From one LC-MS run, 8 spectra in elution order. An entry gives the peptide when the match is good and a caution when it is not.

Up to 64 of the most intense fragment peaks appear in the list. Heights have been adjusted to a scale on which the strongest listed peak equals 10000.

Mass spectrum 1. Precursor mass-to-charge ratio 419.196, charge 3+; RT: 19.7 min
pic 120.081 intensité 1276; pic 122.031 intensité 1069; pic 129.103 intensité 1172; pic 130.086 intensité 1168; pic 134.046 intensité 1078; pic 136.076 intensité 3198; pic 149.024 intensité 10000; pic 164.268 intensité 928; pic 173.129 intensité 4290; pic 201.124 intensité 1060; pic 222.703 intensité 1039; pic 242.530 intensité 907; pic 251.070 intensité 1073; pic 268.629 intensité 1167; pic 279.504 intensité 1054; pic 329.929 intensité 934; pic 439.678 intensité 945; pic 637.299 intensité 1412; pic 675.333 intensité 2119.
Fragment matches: nothing assigned
Potential peptides: unassigned

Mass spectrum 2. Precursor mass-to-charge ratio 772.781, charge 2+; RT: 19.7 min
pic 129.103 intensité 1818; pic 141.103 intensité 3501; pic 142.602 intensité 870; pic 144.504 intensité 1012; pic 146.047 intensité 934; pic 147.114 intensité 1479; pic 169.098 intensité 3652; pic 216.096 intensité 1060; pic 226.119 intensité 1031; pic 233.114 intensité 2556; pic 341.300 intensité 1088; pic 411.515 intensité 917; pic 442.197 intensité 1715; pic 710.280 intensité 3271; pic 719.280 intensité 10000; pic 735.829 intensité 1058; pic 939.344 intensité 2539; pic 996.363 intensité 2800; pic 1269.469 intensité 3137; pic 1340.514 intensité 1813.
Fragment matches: nothing assigned
Potential peptides: unidentified

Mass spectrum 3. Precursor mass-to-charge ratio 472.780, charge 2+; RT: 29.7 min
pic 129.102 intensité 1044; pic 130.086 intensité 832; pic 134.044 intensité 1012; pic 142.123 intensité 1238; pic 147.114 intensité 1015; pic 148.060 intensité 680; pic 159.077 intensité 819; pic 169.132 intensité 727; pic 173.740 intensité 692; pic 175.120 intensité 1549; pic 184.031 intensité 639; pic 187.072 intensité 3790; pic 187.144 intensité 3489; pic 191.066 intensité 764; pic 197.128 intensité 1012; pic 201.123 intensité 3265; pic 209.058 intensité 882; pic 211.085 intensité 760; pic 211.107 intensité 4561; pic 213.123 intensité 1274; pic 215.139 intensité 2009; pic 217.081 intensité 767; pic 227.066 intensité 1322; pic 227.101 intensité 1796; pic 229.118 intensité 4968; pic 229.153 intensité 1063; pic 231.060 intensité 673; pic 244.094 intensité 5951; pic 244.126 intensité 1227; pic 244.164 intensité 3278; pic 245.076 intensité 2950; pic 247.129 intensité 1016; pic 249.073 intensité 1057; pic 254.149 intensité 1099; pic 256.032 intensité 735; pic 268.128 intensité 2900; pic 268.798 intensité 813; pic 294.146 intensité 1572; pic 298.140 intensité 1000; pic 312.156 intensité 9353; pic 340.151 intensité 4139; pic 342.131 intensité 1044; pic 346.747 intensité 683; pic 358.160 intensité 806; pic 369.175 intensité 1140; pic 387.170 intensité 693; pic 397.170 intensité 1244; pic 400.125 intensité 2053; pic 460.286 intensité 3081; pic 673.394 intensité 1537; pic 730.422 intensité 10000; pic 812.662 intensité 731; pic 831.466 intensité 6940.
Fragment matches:
175.120,y1
460.286,y4
673.394,y6
730.422,y7
831.466,y8
215.139,b2
197.128,b2-H2O
254.149,b3-H2O
369.175,b4-NH3
187.144,a2
244.164,a3
Potential peptides:
1. ITGNVATIR (85%)
2. something unlisted (15%)
Share of listed intensity explained: 32%
Taxon: Aspergillus oryzae
Order taken from the database: N4-V5, A6-I8

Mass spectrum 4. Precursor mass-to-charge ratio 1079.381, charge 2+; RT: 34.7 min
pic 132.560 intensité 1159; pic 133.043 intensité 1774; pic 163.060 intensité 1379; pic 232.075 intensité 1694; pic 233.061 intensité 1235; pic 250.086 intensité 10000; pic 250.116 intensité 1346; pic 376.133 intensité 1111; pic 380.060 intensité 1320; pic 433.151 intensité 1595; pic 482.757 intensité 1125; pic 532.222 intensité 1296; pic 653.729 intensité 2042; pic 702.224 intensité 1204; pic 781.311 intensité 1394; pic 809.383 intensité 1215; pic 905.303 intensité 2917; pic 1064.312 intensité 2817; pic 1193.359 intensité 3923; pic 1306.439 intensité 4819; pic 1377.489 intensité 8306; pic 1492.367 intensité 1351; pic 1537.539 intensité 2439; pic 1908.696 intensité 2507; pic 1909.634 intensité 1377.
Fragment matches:
250.086,y2
781.311,y7
702.224,b6
1064.312,b9
1193.359,b10
1306.439,b11
653.729,b11^2
1377.489,b12
1537.539,b13
905.303,b16^2
1908.696,b17
232.075,y2-H2O
133.043,a1
376.133,int(C(+57.02)TN)
433.151,int(C(+57.02)TNG)
Potential peptides:
1. C(+57.02)SSHDDC(+57.02)SDELAC(+57.02)TNGVC(+57.02)A (90%)
Share of listed intensity explained: 79%
Taxon: Aspergillus oryzae
Order taken from the database: C1-D6, C7-D9, T14-G16, C18-A19

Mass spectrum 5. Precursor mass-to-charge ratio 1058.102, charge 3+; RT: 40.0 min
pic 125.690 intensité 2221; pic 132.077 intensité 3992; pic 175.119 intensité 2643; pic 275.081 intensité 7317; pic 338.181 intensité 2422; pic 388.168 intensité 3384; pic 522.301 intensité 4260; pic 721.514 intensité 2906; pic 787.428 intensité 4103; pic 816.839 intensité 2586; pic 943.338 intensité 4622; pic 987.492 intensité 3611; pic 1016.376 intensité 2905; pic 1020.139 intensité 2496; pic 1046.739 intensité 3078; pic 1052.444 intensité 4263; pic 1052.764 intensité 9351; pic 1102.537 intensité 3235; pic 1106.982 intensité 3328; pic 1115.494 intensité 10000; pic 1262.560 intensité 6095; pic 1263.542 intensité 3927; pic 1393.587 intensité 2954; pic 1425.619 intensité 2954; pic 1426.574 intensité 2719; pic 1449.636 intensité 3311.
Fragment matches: nothing assigned
Potential peptides: no peptide assigned

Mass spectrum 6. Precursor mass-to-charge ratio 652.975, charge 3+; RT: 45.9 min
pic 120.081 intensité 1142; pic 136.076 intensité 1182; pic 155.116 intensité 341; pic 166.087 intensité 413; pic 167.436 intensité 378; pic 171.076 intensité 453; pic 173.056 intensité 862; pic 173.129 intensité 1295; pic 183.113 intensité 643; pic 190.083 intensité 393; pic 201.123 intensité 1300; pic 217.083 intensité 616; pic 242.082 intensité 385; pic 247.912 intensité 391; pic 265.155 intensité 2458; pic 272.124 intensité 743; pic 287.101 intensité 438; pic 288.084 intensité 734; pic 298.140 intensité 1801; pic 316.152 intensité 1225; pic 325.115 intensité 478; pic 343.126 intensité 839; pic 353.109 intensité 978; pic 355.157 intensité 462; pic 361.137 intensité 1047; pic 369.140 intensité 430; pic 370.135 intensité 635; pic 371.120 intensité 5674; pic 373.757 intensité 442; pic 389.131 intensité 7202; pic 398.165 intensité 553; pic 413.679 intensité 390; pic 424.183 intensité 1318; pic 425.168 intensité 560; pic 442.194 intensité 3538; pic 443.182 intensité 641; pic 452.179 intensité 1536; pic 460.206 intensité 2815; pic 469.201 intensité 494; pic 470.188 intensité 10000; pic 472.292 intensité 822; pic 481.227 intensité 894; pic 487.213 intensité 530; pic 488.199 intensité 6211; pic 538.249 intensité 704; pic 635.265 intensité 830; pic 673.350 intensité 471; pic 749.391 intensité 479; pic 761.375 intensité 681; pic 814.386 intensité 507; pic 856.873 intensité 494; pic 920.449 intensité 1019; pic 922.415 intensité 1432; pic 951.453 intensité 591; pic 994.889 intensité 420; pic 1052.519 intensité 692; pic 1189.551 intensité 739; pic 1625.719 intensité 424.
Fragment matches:
472.292,y4
749.391,y6
951.453,y8
1052.519,y9
1189.551,y10
814.386,y13^2
922.415,y15^2
201.123,b2
183.113,b2-H2O
538.249,b9-H2O^2
173.129,a2
120.081,immonium F
136.076,immonium Y
Potential peptides:
1. LSEFQYHTSDNYPLSR (95%)
Share of listed intensity explained: 15%
Taxon: Aspergillus oryzae
Order taken from the database: F4-Y6, S9-D10, N11-Y12, P13-R16

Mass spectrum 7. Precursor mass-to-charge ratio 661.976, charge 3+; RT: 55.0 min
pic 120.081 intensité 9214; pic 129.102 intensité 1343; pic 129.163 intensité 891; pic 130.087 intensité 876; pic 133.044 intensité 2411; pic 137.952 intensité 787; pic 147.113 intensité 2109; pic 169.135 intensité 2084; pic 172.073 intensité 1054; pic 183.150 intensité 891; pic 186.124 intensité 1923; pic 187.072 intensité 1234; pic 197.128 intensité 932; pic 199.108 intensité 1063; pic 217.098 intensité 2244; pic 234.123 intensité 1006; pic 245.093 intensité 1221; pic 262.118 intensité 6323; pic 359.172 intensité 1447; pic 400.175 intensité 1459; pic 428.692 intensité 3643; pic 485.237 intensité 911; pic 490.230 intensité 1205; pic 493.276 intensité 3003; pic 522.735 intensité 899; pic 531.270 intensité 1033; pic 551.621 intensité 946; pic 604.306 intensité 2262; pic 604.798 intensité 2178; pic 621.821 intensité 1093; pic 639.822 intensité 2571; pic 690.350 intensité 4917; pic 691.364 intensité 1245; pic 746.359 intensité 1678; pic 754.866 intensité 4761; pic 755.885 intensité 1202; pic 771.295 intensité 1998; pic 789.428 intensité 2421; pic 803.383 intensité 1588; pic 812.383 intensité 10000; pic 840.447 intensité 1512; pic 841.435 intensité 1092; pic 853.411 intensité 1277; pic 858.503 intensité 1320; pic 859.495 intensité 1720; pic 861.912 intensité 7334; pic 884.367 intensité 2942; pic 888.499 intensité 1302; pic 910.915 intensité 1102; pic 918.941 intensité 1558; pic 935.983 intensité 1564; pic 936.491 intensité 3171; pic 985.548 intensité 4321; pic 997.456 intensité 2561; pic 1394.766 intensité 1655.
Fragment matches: nothing assigned
Potential peptides: no reliable match

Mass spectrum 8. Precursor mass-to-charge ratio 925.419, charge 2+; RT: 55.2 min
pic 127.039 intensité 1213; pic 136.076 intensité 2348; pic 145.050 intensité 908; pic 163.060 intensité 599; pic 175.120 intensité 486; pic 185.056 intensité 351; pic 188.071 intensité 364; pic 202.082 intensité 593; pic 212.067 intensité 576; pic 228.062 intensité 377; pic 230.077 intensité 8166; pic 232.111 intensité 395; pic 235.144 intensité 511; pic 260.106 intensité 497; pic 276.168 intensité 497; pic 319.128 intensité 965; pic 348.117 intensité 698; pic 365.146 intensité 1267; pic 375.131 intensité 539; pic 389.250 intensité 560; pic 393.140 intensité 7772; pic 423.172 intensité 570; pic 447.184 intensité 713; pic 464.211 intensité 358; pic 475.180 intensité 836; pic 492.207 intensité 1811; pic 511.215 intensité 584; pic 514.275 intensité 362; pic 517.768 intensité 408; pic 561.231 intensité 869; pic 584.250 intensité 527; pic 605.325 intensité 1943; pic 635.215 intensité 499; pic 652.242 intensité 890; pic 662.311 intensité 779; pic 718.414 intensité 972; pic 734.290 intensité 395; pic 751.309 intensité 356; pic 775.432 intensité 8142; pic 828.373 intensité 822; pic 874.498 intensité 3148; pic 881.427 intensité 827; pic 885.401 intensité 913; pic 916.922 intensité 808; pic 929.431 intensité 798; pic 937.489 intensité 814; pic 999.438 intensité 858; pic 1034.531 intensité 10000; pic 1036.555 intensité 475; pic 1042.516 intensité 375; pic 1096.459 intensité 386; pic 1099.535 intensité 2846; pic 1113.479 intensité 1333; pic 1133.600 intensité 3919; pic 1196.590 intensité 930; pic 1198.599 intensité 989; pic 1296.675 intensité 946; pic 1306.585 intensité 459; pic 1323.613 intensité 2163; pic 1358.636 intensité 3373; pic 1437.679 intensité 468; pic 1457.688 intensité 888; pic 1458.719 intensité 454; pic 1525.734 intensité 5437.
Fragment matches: nothing assigned
Potential peptides: unidentified
Seems to contain ions of: QGLDNPINNGPFC(+57.02)NYK, charge 2, m/z 925.93; its peaks: y4 584.250, y6 828.373, y8 999.438, y9 1113.479, y11 1323.613

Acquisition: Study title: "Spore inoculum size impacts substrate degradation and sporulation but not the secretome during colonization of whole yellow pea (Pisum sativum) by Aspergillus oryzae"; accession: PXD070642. Species listed for the study: Lathyrus oleraceus and Aspergillus oryzae RIB40. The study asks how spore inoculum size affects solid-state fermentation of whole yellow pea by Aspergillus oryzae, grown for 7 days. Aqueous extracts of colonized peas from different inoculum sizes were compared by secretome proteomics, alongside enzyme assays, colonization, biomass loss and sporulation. The protein sample was treated with trypsin for digestion. Spectra were acquired on Orbitrap Exploris 480.